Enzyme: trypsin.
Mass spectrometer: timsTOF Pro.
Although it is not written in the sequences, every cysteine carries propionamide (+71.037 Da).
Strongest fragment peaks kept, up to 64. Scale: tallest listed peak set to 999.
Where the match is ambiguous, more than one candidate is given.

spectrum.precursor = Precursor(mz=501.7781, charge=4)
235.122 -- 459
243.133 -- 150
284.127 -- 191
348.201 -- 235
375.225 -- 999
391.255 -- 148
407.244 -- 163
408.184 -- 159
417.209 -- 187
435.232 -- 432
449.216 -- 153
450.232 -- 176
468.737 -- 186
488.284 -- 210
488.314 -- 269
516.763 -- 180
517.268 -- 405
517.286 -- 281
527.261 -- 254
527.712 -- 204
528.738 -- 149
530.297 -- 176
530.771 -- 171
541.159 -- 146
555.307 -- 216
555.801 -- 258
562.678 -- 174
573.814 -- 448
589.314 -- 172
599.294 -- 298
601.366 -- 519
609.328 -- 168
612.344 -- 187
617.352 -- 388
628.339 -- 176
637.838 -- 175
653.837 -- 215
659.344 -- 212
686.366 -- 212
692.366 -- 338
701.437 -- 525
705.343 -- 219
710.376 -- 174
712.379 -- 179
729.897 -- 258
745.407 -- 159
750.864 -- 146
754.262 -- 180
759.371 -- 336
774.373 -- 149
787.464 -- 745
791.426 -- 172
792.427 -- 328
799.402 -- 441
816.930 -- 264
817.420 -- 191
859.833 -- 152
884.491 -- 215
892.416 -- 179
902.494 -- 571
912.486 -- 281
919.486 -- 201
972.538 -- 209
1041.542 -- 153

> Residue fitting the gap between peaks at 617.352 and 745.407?
The interval measures 128.055 and matches glutamine (Q), residue mass 128.059.

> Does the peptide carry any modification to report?
No modification to report.

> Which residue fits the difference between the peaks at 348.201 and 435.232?
The gap equals 87.031 and corresponds to serine (S), which has a residue mass of 87.032.

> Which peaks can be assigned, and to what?
375.23 [y3] | 573.81 [b10 2+] | 435.23 [b4] | 617.35 [y5] | 488.31 [y4] | 348.20 [b3] | 555.31 [y9 2+] | 972.54 [y8] | 407.24 [a4] | 745.41 [y6]

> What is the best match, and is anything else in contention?
IPHSIFSLHNLQEIDLK 99%

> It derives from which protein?
Volume-regulated anion channel subunit LRRC8A (LRRC8A, Q8IWT6), residues 606 to 622.

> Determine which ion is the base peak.
Ion y3 is the peak at m/z 375.225: the last 3 residues (DLK), charge 1+.

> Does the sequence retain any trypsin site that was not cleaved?
There are none.

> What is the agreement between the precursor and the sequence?
The deviation from the calculated m/z of 501.7783 is -0.4 ppm.